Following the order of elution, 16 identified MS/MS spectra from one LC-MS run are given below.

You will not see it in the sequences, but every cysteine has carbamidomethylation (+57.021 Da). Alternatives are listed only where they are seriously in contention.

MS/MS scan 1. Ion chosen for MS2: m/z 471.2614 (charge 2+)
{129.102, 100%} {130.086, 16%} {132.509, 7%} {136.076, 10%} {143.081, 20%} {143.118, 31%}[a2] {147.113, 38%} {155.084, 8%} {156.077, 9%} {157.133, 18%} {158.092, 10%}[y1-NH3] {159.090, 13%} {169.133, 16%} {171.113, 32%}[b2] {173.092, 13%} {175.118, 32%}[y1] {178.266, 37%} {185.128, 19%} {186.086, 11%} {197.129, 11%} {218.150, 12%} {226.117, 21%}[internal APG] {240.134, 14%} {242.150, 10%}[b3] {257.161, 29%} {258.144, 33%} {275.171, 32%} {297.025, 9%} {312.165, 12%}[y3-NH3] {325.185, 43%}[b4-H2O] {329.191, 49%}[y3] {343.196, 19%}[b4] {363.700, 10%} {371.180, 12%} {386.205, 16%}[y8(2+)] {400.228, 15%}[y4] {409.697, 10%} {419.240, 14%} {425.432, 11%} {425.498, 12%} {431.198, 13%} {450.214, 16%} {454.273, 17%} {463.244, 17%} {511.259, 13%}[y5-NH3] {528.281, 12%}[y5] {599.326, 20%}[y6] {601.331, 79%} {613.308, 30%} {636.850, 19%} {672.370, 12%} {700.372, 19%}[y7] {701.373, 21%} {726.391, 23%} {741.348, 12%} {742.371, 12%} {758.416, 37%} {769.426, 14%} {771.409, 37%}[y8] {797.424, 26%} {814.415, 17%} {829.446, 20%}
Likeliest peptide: AVATAQAPGR (99%)
Elemental formula: C39H68N14O13; Calculated monoisotopic mass: 940.5090 Da; Backbone bonds with an ion: 7 of 9

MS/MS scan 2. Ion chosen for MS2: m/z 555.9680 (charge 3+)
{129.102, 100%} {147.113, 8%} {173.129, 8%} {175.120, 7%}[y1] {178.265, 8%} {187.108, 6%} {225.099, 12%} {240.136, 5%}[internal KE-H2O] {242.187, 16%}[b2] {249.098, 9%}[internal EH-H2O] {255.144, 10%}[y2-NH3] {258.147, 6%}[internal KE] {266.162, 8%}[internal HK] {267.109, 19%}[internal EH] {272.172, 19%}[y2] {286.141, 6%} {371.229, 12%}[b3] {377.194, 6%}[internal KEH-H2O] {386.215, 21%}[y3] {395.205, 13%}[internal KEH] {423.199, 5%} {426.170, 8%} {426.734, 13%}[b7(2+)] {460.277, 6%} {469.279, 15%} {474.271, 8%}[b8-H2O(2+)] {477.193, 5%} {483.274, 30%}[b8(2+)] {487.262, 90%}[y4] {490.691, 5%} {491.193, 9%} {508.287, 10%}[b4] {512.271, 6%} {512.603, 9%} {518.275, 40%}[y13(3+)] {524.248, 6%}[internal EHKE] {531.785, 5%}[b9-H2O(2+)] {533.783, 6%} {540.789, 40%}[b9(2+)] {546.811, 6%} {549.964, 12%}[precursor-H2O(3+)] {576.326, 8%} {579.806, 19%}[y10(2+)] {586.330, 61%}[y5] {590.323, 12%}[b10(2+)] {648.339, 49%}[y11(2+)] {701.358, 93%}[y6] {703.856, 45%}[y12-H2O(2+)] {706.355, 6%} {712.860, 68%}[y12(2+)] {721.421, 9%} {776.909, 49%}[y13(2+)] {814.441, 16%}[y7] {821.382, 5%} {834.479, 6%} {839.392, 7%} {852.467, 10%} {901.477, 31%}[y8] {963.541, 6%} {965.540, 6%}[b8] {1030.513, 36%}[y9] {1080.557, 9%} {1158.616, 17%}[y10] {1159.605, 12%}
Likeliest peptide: IKEHKESLDVTNPR (99%)
Elemental formula: C71H120N22O24; Calculated monoisotopic mass: 1664.8846 Da; Backbone bonds with an ion: 13 of 13

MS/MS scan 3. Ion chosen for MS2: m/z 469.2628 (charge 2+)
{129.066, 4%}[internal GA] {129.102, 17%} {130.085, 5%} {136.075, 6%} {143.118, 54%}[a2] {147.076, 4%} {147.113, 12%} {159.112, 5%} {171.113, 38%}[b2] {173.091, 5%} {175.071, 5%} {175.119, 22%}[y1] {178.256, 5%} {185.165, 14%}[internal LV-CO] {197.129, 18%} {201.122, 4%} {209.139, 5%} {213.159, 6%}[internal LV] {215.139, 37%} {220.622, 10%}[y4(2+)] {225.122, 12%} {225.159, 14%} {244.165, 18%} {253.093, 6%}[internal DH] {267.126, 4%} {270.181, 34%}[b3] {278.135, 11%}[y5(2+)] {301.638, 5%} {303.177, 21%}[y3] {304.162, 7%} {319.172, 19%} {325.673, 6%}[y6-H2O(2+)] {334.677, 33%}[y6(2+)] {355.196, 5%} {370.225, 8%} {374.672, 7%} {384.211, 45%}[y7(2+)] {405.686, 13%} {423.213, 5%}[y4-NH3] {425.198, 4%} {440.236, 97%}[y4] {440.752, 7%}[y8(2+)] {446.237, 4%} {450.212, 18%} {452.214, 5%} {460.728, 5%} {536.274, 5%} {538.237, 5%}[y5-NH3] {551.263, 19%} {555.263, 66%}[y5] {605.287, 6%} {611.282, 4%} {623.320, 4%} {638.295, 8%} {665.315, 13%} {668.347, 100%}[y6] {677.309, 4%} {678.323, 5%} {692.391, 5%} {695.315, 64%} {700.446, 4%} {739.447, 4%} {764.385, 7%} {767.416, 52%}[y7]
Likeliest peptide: GLVLDHGAR (99%)
Elemental formula: C40H68N14O12; Calculated monoisotopic mass: 936.5141 Da; Backbone bonds with an ion: 7 of 8

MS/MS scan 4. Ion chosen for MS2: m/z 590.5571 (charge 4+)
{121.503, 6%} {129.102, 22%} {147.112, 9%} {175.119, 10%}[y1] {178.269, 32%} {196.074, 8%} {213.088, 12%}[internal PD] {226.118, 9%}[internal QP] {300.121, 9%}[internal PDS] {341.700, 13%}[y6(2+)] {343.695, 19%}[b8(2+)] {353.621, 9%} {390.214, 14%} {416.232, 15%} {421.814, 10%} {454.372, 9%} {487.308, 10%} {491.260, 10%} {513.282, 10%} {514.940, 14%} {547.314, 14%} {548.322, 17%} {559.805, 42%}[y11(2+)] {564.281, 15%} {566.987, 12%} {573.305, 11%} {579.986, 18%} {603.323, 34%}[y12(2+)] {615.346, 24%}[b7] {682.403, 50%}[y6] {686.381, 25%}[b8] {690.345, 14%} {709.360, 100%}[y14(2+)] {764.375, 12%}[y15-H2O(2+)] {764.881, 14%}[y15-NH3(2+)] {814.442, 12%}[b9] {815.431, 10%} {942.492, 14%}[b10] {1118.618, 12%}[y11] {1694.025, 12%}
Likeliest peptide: KSLAASGAQQPDSPGGPQPPGQKR (90%)
Elemental formula: C99H163N33O34; Calculated monoisotopic mass: 2358.2040 Da; Backbone bonds with an ion: 8 of 23

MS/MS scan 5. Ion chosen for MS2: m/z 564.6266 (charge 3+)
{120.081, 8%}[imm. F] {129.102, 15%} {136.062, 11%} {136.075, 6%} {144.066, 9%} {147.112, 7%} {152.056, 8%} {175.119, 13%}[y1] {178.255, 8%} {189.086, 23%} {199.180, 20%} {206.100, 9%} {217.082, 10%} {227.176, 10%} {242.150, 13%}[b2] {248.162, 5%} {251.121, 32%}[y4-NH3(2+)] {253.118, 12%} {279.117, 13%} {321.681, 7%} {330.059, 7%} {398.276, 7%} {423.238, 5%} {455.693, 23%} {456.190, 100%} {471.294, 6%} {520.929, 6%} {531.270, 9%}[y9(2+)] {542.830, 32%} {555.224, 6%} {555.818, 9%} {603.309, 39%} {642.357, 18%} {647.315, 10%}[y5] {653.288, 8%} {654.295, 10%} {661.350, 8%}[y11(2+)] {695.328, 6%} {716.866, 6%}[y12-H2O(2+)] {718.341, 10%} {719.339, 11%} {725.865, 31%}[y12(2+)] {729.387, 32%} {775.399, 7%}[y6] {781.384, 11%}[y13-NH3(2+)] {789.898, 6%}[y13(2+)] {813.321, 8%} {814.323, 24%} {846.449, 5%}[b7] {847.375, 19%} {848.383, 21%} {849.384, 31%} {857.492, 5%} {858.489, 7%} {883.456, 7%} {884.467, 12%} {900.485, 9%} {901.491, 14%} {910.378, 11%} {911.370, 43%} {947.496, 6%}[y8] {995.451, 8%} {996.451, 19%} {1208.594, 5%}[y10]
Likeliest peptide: LQEIFNTAKEQQSR (99%)
Elemental formula: C72H118N22O25; Calculated monoisotopic mass: 1690.8638 Da; Backbone bonds with an ion: 10 of 13

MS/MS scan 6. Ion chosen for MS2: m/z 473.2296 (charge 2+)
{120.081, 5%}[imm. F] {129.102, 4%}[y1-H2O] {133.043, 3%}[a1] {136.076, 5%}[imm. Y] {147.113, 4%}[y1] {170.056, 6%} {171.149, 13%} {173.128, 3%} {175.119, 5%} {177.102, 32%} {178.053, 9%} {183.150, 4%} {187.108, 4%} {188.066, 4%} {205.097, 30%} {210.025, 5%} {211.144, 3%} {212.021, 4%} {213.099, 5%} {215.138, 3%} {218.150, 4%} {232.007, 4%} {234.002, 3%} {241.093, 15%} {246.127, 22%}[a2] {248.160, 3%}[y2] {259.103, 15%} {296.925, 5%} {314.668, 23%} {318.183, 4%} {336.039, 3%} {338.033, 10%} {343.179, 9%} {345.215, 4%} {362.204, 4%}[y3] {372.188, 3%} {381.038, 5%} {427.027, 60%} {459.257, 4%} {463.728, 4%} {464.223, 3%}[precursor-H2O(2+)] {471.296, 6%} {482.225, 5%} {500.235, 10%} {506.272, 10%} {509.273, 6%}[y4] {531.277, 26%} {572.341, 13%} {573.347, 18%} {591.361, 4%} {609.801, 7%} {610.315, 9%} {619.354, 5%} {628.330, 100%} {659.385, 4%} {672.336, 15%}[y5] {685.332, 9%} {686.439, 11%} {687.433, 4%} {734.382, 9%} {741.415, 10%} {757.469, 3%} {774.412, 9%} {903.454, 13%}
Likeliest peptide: CIYFNTK (90%)
Elemental formula: C43H64N10O12S; Calculated monoisotopic mass: 944.4426 Da; Backbone bonds with an ion: 5 of 6
Probable co-eluting peptide: GFLPPASEK [z=2] - b2 205.097, b3 318.183, y5 531.277, y6 628.330, y7 741.415

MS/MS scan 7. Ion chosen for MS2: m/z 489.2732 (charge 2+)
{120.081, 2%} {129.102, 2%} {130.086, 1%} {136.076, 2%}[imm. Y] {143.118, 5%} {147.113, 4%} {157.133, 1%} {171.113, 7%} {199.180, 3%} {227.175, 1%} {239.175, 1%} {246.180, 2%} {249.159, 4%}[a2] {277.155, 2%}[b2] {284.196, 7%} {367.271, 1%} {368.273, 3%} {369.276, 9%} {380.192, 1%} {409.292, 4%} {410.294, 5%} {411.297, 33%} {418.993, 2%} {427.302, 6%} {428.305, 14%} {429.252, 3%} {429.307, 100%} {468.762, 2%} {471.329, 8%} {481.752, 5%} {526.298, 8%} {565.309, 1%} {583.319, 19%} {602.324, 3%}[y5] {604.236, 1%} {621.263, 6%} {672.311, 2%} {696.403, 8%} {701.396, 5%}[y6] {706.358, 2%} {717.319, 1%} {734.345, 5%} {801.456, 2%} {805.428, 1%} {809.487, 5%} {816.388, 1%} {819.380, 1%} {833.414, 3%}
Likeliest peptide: LYVIQEGR (90%)
Elemental formula: C44H72N12O13; Calculated monoisotopic mass: 976.5342 Da; Backbone bonds with an ion: 2 of 7

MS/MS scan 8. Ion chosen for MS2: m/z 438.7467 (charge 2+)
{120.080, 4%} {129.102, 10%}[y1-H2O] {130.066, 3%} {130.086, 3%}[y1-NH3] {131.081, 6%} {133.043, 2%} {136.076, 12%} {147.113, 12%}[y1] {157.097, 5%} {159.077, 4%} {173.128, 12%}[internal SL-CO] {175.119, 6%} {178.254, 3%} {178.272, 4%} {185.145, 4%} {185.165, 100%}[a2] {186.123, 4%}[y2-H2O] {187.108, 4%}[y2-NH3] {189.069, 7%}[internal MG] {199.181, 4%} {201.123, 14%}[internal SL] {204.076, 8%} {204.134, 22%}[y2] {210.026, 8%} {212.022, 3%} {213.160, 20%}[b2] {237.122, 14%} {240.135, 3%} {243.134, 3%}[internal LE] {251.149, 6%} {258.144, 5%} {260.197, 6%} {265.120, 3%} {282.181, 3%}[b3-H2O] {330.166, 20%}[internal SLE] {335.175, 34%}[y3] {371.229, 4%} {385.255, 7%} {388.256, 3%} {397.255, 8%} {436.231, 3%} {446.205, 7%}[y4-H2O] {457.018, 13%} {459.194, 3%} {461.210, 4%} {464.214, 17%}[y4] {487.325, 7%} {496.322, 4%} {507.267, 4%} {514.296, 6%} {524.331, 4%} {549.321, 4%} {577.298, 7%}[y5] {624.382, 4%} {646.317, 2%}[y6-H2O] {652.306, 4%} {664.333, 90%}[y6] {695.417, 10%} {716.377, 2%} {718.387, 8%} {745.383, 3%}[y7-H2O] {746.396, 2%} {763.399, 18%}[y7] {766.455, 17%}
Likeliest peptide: LVSLEMGK (99%)
Elemental formula: C38H69N9O12S; Calculated monoisotopic mass: 875.4786 Da; Backbone bonds with an ion: 7 of 7

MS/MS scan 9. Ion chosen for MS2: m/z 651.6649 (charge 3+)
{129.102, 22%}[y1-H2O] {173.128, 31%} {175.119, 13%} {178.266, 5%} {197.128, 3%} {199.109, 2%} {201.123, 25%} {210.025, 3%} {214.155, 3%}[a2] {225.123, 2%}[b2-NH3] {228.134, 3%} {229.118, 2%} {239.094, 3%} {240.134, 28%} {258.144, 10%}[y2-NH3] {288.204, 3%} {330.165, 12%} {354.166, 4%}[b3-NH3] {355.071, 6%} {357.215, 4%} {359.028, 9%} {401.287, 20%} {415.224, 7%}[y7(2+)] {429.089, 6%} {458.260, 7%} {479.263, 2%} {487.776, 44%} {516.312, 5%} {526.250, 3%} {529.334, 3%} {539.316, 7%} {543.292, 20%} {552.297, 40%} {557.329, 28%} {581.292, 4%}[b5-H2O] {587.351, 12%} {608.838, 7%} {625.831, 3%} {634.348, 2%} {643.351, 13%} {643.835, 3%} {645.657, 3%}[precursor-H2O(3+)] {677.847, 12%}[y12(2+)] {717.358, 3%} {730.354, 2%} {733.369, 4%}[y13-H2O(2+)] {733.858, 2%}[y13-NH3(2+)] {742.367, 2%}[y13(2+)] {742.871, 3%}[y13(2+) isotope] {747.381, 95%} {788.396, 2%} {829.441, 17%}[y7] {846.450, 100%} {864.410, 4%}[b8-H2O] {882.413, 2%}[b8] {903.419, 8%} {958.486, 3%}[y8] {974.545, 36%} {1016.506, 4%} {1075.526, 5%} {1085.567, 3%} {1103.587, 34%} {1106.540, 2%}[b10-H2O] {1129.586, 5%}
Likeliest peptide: QLEVEPEGLEPEAEKQK (90%)
Elemental formula: C84H137N21O32; Calculated monoisotopic mass: 1951.9739 Da; Backbone bonds with an ion: 5 of 16
Probable co-eluting peptide: SLEKVCADLIR [z=2] - y1 175.119, b2 201.123, y2 288.204, b3 330.165, y3 401.287, b4 458.260, y4 516.312, b5 557.329, y5 587.351, b6 717.358, y6 747.381, b7 788.396, y7 846.450, b8 903.419, y8 974.545, b9 1016.506, y9 1103.587, b10 1129.586

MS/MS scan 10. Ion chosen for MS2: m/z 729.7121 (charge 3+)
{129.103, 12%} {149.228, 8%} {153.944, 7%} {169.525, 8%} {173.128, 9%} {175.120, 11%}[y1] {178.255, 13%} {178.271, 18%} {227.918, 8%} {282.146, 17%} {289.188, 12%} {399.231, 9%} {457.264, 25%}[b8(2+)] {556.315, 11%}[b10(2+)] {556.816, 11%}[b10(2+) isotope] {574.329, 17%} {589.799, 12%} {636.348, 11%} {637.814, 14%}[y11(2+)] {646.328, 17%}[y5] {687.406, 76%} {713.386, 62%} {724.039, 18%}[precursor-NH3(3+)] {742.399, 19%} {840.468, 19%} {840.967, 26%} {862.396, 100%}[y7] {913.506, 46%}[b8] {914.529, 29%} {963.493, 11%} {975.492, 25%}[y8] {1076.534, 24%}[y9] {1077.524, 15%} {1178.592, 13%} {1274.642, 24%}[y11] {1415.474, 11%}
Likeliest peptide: RLGIEKTDPTTLTDDEINR (90%)
Elemental formula: C91H155N27O35; Calculated monoisotopic mass: 2186.1179 Da; Backbone bonds with an ion: 6 of 18

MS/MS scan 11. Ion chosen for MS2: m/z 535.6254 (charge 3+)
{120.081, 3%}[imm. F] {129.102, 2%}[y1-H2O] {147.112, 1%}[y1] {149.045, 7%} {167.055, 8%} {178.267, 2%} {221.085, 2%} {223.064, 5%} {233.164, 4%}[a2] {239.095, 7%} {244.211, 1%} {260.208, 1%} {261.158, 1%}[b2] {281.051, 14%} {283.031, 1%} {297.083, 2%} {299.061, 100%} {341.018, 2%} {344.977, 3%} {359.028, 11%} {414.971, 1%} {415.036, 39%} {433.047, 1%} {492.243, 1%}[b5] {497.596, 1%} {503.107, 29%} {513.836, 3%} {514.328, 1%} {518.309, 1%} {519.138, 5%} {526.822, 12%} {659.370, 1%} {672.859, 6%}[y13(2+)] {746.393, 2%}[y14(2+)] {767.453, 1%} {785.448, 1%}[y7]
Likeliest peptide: LFSGSNTLHLVSTTK (90%)
Elemental formula: C71H117N19O23; Calculated monoisotopic mass: 1603.8570 Da; Backbone bonds with an ion: 5 of 14

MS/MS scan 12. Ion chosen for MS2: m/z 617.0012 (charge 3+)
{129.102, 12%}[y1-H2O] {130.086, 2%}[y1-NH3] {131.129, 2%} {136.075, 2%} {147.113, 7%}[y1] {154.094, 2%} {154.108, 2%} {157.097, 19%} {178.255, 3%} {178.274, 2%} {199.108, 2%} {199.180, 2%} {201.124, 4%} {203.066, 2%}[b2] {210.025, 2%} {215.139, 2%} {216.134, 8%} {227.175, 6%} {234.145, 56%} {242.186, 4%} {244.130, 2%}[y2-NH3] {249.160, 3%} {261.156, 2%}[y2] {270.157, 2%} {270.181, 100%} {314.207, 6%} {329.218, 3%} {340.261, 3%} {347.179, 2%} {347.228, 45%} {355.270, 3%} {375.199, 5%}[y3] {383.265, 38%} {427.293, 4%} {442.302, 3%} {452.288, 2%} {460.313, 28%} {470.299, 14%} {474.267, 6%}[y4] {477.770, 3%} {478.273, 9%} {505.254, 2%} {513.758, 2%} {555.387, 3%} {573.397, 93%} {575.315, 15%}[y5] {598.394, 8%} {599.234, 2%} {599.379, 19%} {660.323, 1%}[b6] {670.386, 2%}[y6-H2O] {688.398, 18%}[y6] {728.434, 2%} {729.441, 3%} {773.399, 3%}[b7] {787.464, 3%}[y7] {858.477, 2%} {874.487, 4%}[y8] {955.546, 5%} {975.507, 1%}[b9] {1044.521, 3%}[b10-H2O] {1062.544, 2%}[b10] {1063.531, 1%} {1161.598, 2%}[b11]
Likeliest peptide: SDLTKDITTSVLTVNNK (90%)
Elemental formula: C78H137N21O30; Calculated monoisotopic mass: 1847.9840 Da; Backbone bonds with an ion: 11 of 16

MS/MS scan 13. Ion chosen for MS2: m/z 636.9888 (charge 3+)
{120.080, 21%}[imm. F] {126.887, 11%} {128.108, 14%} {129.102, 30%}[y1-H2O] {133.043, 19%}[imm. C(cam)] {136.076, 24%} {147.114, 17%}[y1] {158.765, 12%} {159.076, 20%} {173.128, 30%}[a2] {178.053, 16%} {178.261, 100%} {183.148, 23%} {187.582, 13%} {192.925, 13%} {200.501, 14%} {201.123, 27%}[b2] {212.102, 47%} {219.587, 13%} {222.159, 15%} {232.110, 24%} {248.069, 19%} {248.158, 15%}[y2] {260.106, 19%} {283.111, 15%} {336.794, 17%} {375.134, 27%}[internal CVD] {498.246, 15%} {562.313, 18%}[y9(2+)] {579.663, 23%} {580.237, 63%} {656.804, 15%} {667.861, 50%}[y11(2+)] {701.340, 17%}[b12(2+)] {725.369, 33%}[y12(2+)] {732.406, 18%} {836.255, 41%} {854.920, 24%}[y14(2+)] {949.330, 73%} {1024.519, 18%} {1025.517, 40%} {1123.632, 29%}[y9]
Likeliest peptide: VTCVDPNPNFEKFLTK (90%)
Elemental formula: C86H133N21O26S; Calculated monoisotopic mass: 1907.9451 Da; Backbone bonds with an ion: 7 of 15

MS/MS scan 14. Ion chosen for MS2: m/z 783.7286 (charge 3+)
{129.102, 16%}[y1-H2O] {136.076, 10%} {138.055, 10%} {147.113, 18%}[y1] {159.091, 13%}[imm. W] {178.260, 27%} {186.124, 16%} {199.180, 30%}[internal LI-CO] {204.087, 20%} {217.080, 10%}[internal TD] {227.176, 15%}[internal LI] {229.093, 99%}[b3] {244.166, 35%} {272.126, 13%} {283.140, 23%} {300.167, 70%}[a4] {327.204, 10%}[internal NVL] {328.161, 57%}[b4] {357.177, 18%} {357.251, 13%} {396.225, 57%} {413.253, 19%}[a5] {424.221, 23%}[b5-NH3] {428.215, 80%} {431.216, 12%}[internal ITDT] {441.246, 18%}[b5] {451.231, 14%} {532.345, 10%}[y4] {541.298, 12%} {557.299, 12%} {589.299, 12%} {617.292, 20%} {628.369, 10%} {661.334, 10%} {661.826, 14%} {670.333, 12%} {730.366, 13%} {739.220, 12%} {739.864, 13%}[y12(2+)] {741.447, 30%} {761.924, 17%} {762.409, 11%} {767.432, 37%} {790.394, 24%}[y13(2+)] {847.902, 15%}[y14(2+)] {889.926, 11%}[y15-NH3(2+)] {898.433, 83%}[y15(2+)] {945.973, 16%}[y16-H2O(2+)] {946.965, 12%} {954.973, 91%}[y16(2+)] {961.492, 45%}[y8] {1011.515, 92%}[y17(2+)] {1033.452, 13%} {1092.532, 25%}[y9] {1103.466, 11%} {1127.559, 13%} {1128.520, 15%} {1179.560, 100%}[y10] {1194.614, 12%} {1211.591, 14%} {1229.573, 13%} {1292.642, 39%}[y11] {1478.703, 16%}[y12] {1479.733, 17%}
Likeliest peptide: GGNVLITDTWISMGQEDEKKK (99%)
Elemental formula: C101H165N27O35S; Calculated monoisotopic mass: 2348.1682 Da; Backbone bonds with an ion: 13 of 20

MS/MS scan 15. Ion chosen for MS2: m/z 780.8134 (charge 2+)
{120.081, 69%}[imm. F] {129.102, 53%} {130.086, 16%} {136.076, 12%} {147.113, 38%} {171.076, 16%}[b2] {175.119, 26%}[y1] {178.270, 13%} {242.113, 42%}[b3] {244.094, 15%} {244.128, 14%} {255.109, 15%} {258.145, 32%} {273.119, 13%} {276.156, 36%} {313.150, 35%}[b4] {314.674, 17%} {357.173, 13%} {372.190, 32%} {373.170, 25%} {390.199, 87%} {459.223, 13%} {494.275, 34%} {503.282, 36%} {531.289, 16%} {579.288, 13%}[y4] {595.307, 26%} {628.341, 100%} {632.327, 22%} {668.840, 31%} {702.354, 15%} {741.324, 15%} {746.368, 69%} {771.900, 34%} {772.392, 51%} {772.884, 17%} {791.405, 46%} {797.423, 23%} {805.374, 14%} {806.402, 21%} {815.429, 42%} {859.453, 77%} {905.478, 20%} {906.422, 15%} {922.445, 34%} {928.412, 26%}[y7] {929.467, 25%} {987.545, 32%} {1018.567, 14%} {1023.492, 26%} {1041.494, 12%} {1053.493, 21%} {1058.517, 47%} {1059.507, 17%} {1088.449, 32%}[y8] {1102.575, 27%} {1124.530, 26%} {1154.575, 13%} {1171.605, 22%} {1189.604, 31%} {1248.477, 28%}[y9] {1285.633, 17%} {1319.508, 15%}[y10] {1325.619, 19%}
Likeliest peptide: (+42.01)-AGAACCFSDEQFR (99%)
Elemental formula: C64H93N19O23S2; Calculated monoisotopic mass: 1559.6133 Da; Backbone bonds with an ion: 7 of 12

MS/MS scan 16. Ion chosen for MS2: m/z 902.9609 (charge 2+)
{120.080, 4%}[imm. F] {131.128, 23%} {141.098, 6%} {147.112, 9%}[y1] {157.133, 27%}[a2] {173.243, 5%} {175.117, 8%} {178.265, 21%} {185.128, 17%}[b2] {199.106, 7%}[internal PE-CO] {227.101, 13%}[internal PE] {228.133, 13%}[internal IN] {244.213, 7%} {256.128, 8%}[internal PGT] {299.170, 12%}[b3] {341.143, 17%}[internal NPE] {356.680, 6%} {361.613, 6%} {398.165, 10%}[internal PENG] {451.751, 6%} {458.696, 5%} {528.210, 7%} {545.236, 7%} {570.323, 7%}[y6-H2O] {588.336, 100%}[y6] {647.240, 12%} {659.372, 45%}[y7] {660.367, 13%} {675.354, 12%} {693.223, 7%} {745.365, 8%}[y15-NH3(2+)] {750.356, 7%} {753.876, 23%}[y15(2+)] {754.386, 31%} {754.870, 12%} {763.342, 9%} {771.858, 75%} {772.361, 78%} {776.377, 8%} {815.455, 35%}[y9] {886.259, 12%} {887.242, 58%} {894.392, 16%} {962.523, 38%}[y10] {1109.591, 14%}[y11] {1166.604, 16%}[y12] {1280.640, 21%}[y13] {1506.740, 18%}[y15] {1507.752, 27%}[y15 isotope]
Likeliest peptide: AINPENGFFGVAPGTSVK (99%)
Elemental formula: C82H125N21O25; Calculated monoisotopic mass: 1803.9155 Da; Backbone bonds with an ion: 10 of 17

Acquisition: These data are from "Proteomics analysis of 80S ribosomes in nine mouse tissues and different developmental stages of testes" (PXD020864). In terms of species, the sample is from Mus musculus. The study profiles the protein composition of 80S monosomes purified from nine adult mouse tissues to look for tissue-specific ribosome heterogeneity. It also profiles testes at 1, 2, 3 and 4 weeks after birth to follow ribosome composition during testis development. Conditions of this sample: material: liver; time: adult; extract: 80S ribosome (monosome) proteins. enzyme=trypsin. Instrument and fragmentation method: Orbitrap Fusion Lumos, HCD.